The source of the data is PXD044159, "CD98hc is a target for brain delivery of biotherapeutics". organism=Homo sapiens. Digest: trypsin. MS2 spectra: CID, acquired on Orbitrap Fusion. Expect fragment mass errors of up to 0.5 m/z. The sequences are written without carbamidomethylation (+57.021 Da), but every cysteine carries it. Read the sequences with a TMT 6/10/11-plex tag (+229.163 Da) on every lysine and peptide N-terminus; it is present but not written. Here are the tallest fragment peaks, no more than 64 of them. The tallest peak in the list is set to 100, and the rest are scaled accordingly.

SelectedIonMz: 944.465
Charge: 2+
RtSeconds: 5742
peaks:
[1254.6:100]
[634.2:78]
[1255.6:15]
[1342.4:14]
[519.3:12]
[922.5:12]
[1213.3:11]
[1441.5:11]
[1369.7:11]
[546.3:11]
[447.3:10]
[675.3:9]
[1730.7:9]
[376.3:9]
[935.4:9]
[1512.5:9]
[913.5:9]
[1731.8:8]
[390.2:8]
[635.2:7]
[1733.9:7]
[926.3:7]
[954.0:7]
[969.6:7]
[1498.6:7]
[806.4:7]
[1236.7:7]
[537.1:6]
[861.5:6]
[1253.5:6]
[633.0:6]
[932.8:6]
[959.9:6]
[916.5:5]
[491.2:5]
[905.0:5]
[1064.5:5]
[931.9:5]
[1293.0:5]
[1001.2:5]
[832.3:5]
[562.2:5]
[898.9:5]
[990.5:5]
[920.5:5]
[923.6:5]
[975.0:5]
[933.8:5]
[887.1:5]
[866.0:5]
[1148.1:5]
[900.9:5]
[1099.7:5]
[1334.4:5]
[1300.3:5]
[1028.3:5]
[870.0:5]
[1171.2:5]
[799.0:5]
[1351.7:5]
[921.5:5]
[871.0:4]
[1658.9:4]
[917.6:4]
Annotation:
* 376.3 = y1 +K
* 447.3 = y2 +A
* 546.3 = y3 +V
* 675.3 = y4 +E
* 806.4 = y5 +M
* 969.6 = y6 +Y
* 1254.6 = y9 +PTS
* 1369.7 = y10 +D
* 1498.6 = y11 +E
* 390.2 = b1 +C
* 519.3 = b2 +E
* 634.2 = b3 +D
* 832.3 = b5 +PT
* 1213.3 = b8 +SYM
* 1342.4 = b9 +E
* 1441.5 = b10 +V
* 1512.5 = b11 +A
* 1236.7 = y9-H2O
* 1351.7 = y10-H2O
* 1064.5 = b7-H2O
* 491.2 = a2
* 935.4 = prec-H2O 2+
* 635.2 = b3 M+1
* 1255.6 = y9 M+1
Sequence: CEDPTSYMEVAK
Confidence: confident
Calculated mass: 1886.9160 Da | Protein: Proton-coupled zinc antiporter SLC30A1 (SLC30A1, Q9Y6M5) | Species: Homo sapiens | Observed mass: 1886.915 Da | Stretches of unproven order: P4-T5